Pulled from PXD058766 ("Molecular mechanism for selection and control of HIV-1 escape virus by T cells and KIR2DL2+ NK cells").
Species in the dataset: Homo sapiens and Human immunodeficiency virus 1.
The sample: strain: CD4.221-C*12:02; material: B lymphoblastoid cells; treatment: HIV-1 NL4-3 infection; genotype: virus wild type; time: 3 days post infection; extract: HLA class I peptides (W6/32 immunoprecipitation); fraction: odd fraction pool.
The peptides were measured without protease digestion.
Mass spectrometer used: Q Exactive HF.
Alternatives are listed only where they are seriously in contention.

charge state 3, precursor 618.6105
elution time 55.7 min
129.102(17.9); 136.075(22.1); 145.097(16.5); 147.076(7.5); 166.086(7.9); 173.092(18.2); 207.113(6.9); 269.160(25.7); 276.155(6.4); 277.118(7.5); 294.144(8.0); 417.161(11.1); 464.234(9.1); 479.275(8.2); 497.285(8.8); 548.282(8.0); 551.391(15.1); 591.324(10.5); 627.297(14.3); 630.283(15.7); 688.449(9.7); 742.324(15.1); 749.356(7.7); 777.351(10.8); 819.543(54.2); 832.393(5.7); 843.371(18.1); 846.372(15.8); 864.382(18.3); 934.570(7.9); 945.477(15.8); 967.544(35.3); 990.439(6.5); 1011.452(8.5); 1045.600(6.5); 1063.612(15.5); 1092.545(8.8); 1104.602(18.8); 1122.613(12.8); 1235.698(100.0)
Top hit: DQRTEFSFTDYSTKE (prob. 0.99)
Elemental formula: C80H116N20O31 | Calculated mass: 1852.8115 Da | Precursor error: -1.0 ppm | Share of listed intensity explained: 26% | From protein: Cochlin (COCH, O43405) | Protein positions: 414-428 | Species: Homo sapiens | Precursor neutral mass: 1852.810 Da | Order not fixed by the main ion series: D1-E5, S12-T13, K14-E15
Peak annotations: 136.075 -> imm(Y) | 276.155 -> y2 | 464.234 -> y4 | 627.297 -> y5 | 630.283 -> b5 | 742.324 -> y6 | 749.356 -> a6 | 777.351 -> b6 | 843.371 -> y7 | 846.372 -> b7-H2O | 864.382 -> b7 | 990.439 -> y8 | 1011.452 -> b8